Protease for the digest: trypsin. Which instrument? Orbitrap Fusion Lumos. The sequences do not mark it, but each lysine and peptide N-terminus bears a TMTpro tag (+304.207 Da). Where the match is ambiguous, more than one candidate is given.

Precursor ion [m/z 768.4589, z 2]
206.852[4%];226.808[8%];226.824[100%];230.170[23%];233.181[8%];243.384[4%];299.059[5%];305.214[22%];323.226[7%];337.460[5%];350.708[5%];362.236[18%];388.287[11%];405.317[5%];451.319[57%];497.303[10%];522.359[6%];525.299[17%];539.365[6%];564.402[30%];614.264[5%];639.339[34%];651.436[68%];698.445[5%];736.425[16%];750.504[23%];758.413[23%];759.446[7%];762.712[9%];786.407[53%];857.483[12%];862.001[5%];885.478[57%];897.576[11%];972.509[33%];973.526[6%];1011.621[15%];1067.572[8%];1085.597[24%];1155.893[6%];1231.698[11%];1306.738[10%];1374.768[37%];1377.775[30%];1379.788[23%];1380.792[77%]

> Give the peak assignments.
y1 +K (451.32); y2 +L (564.40); y3 +S (651.44); y4 +V (750.50); y5 +F (897.58); y6 +N (1011.62); b1 +G (362.24); b2 +Y (525.30); b3 +N (639.34); b4 +F (786.41); b5 +V (885.48); b6 +S (972.51); b7 +L (1085.60); b7-H2O (1067.57); a2 (497.30); a4 (758.41); a5 (857.48); parent-H2O 2+ (759.45); tag ion (305.21)

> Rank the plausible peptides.
GYNFVSLK
Assignment confidence: 0.99